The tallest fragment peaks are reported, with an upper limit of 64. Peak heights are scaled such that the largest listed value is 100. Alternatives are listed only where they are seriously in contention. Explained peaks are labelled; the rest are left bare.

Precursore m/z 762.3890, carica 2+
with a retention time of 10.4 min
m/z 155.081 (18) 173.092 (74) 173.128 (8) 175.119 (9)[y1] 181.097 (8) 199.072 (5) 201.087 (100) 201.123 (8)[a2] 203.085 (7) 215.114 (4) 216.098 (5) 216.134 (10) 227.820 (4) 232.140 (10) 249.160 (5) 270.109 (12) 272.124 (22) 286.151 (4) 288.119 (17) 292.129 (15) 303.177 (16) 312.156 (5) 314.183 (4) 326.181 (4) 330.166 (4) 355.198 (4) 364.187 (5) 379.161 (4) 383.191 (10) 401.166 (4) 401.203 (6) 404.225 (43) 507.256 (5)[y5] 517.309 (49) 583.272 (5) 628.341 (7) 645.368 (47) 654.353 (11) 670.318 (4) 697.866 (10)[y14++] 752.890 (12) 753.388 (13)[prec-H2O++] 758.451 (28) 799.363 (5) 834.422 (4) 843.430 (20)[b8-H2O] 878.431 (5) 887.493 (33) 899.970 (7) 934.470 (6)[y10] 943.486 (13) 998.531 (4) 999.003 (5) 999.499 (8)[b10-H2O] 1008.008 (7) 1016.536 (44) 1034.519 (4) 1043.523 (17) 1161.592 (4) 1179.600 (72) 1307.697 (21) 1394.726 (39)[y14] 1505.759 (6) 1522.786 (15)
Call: EVVYVGDVVGTGSSR (confidence 45%)
Observed mass: 1522.763 Da

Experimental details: The enzyme used for digestion was trypsin. MS/MS acquired on Orbitrap Exploris 240.